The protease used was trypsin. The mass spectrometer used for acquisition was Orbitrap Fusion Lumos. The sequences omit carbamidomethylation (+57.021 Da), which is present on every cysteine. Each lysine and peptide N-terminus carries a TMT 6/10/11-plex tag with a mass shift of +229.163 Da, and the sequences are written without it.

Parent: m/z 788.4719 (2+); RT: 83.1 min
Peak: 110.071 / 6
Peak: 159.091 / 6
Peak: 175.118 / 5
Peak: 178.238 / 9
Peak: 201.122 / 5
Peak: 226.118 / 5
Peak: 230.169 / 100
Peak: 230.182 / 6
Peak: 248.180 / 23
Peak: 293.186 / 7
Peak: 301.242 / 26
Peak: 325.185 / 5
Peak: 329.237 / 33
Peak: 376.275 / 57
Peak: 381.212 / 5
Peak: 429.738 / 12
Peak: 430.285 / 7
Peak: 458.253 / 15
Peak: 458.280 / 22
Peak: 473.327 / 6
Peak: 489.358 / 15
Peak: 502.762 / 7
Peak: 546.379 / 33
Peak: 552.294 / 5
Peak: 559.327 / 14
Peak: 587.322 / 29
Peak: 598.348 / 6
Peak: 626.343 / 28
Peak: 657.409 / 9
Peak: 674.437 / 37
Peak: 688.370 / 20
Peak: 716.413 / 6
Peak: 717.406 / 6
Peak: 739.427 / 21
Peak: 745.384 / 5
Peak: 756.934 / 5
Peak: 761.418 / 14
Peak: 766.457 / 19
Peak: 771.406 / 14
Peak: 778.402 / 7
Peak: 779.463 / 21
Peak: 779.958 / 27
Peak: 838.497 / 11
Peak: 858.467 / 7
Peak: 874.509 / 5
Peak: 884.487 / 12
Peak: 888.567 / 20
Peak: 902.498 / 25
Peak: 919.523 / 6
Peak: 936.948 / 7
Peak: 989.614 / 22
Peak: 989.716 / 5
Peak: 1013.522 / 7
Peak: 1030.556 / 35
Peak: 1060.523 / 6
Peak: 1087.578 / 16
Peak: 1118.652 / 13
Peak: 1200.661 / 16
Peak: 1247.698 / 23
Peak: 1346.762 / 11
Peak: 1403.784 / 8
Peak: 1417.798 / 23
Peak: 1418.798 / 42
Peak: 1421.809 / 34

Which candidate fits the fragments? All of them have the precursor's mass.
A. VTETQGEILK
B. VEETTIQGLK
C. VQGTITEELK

B
Matched fragment ions of the b and y series: 8 for A, 16 for B and 6 for C.

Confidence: 99%
Ion assignments: 230.169: tag ion | 301.242: a1 | 329.237: b1 | 376.275: y1 | 430.285: a2 | 458.280: b2 | 489.358: y2 | 546.379: y3 | 559.327: a3 | 587.322: b3 | 657.409: y4-NH3 | 674.437: y4 | 688.370: b4 | 771.406: b5-H2O | 779.463: p-H2O++ | 779.958: p-NH3++ | 874.509: a6 | 884.487: b6-H2O | 888.567: y6 | 902.498: b6 | 989.614: y7 | 1013.522: b7-NH3 | 1030.556: b7 | 1087.578: b8 | 1118.652: y8 | 1200.661: b9 | 1247.698: y9